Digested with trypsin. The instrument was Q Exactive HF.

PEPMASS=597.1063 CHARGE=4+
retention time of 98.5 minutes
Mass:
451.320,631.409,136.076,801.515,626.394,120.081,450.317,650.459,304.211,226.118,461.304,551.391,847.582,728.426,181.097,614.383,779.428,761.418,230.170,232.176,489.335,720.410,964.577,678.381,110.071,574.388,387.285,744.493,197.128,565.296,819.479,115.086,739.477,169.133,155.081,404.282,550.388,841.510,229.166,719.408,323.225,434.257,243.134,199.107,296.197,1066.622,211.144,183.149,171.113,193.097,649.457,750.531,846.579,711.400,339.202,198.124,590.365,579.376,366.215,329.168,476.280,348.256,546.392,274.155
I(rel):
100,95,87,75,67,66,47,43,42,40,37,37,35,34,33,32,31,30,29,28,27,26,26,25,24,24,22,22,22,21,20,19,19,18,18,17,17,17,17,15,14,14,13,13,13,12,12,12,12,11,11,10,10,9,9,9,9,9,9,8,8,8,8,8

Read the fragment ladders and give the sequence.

Precursor record: m/z 597.1063 | charge 4+ | neutral mass 2384.396 Da.

y-ion ladder, read starting at the C-terminus, from H2O plus a proton (19.018):
y1 451.320: +432.302 = K(+304.21)
y2 614.383: +163.063 = Y
y3 728.426: +114.043 = N
y4 841.510: +113.084 = L/I
y6 1066.622: +225.112 = a mass that would fit P + Q
Step from the final y ion to the whole peptide (MH+): 1318.78 = a gap, not read here

The b series is read from the N-terminus and starts from a proton (1.007):
b1 404.282: +403.275 = V with the terminal +304.21
b2 461.304: +57.022 = G
b3 574.388: +113.084 = L/I
b4 631.409: +57.021 = G
b5 744.493: +113.084 = L/I
b6 801.515: +57.022 = G
b7 964.577: +163.062 = Y

Given the precursor mass, the b ion at 964.577 and the y ion at 1066.622 break bonds that are 355.21 apart: a gap, not read here

That gives (tmtpro)-VGLGLGY<355.21><225.112>LNYK(tmtpro); these steps do not settle the rest. Each L may be isoleucine.

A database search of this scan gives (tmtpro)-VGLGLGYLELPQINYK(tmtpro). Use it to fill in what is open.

The gap of 355.21 is LEL, calculated 355.211.
The gap of 225.112 is PQ, calculated 225.111.
The whole peptide comes to 2384.396 Da, against 2384.396 measured.

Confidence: confident, 99%
Peak identities: 136.076 (imm. Y); 339.202 (internal-LPQ); 404.282 (b1); 451.320 (y1); 461.304 (b2); 546.392 (a3); 574.388 (b3); 614.383 (y2); 631.409 (b4); 711.400 (y3-NH3); 728.426 (y3); 744.493 (b5); 801.515 (b6); 841.510 (y4); 964.577 (b7); 1066.622 (y6)